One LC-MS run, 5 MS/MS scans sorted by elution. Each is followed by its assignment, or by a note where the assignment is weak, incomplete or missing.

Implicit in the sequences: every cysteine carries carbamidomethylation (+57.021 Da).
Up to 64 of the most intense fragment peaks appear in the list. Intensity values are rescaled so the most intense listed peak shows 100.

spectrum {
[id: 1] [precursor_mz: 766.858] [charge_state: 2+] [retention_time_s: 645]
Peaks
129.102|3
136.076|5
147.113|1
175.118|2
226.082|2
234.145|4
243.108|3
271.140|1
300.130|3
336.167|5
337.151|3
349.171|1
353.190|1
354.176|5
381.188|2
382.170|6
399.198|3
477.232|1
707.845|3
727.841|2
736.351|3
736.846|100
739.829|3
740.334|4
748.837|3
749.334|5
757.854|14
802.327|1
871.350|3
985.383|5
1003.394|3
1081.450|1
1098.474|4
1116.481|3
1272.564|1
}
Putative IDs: not identified

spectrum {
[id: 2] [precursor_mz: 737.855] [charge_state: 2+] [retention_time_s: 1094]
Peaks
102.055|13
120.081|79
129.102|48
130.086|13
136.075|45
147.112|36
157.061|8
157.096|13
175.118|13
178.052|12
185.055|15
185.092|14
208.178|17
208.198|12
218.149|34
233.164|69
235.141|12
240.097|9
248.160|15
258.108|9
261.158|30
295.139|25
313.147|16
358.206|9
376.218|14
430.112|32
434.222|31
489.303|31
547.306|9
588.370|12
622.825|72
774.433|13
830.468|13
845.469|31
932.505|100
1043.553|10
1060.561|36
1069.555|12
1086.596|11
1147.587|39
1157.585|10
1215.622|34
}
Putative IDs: no confident match
Some peaks fit a peptide that may have been co-isolated: FLEQQNQVLQTK, charge 2, m/z 738.40; its peaks: 147.112 -> y1 | 248.160 -> y2 | 261.158 -> b2 | 376.218 -> y3 | 489.303 -> y4 | 588.370 -> y5 | 830.468 -> y7 | 1086.596 -> y9

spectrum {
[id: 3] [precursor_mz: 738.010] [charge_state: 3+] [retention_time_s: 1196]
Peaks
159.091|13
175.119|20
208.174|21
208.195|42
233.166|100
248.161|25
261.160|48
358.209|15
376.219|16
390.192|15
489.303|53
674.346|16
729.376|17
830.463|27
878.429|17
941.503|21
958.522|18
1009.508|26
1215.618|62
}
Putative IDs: no peptide assigned

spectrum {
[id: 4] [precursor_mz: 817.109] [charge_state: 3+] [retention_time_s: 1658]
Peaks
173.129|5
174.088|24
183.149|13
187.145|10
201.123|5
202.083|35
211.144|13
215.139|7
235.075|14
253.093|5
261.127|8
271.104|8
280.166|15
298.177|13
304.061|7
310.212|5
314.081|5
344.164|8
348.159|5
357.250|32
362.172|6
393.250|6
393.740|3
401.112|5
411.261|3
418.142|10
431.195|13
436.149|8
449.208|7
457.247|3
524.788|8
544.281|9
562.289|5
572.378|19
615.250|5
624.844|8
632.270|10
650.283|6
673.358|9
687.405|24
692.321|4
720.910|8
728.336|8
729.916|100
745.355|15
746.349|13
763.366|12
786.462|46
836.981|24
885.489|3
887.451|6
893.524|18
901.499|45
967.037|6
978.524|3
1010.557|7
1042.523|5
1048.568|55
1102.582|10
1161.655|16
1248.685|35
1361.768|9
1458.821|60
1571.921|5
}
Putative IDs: unassigned

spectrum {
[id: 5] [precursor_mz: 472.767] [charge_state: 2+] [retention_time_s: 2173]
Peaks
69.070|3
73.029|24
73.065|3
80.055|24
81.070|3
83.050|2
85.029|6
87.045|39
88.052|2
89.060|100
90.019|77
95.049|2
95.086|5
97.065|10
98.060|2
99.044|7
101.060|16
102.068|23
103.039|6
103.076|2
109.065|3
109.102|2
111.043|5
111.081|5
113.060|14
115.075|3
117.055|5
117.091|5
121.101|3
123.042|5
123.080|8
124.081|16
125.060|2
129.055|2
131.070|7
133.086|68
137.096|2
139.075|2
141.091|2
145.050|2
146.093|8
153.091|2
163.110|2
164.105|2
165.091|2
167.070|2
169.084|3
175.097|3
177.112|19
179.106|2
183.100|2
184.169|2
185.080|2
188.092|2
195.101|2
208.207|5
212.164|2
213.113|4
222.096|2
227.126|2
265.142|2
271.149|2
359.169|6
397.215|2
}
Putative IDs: unidentified

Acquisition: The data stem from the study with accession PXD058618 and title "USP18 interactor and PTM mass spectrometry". Sample organism: Homo sapiens. Recorded for this sample: strain: HEK293T; material: cells (immunoprecipitate gel band); extract: anti-FLAG immunoprecipitation. Cleavage enzyme: trypsin. Spectra from Q Exactive HF, fragmentation method HCD.